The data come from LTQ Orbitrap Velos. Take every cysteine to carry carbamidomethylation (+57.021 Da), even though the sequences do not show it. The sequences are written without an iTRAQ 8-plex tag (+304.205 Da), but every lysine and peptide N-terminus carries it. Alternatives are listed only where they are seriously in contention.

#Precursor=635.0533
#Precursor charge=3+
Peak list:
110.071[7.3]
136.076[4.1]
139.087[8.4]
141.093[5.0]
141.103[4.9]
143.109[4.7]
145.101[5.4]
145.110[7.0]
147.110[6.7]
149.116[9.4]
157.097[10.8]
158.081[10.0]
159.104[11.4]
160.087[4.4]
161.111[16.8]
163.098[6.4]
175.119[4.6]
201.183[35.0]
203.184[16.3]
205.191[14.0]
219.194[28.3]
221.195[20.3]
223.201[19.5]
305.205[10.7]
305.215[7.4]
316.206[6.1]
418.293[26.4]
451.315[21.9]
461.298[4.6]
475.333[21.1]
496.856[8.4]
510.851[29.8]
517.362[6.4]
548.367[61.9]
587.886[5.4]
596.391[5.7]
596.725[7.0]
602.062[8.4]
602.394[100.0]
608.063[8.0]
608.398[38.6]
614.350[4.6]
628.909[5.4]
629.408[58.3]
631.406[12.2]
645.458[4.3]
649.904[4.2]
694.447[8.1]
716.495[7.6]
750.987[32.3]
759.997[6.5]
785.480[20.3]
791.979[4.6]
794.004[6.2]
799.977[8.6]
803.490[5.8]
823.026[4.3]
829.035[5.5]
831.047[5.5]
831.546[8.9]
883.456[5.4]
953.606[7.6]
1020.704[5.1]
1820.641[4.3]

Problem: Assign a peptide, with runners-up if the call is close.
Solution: IVKAPGT(ph)PK (prob. 99%)

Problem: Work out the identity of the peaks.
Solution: 305.215 = intact tag; 316.206 = y3-H3PO4++; 418.293 = b1+; 451.315 = y1+; 475.333 = b3++; 510.851 = b4++; 517.362 = b2+; 548.367 = y2+; 587.886 = b6++; 602.394 = p-H3PO4+++; 629.408 = b7-H3PO4++; 631.406 = y3-H3PO4+; 694.447 = y8-H3PO4++; 785.480 = y5-H3PO4+; 883.456 = y5+; 1020.704 = b4+